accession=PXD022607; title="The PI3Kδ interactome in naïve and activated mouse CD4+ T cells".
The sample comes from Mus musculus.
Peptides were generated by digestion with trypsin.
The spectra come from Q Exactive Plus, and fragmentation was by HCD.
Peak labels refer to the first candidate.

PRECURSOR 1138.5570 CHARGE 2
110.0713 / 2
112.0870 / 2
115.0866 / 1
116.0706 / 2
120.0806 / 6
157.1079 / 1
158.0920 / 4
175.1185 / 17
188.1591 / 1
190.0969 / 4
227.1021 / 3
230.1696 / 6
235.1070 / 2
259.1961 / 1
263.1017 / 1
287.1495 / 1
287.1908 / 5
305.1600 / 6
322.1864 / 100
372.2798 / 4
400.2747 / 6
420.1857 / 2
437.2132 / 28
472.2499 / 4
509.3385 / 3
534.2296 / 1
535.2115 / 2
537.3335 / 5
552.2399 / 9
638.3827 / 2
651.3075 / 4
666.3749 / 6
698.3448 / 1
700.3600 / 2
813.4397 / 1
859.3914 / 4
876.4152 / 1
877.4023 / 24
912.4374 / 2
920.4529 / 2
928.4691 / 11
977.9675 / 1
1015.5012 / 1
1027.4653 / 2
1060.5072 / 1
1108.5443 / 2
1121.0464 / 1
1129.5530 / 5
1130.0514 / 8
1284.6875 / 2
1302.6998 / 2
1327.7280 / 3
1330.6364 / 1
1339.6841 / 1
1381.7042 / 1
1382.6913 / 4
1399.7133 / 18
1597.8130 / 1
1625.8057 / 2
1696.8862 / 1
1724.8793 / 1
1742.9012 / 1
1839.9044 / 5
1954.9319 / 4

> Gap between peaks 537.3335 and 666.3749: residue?
The residue mass of glutamate (E) is 129.0426, which matches the gap of 129.0414.

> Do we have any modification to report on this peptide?
Yes. To report: a TMT 6/10/11-plex tag on the N-terminus and deamidation on N14.

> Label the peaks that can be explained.
y1	175.1185
y2	322.1864
y3	437.2132
y4	552.2399
y5	651.3075
y7	877.4023
b1	287.1908
b2	400.2747
b3	537.3335
b4	666.3749
b5	813.4397
b6	928.4691
b7	1015.5012
b9	1284.6875
b10	1399.7133
b10++	700.3600
b12	1625.8057
b13	1724.8793
b14	1839.9044
b14++	920.4529
b15	1954.9319
b15++	977.9675
y1-H2O	157.1079
y1-NH3	158.0920
y2-NH3	305.1600
y3-NH3	420.1857
y4-H2O	534.2296
y4-NH3	535.2115
y7-H2O	859.3914
y11-H2O	1330.6364
b10-H2O	1381.7042
b10-NH3	1382.6913
a1	259.1961
a2	372.2798
a3	509.3385
a4	638.3827
a12	1597.8130
a13	1696.8862
parent-H2O++	1129.5530
parent-NH3++	1130.0514
int. PE	227.1021
int. FD-CO	235.1070
int. FD	263.1017
int. DSLR	472.2499
immonium H	110.0713
immonium R-NH3	112.0870
immonium F	120.0806
whole tag	230.1696

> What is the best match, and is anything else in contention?
(+229.16)-GLHEFDSLRDPEVN(+0.98)DFR
Posterior probability: 99%

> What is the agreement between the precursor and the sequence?
Calc. m/z 1138.5609, error -3.4 ppm.

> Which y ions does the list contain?
y1, y2, y3, y4, y5 and y7.

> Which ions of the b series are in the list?
b1, b2, b3, b4, b5, b6, b7, b9, b10, b12, b13, b14 and b15.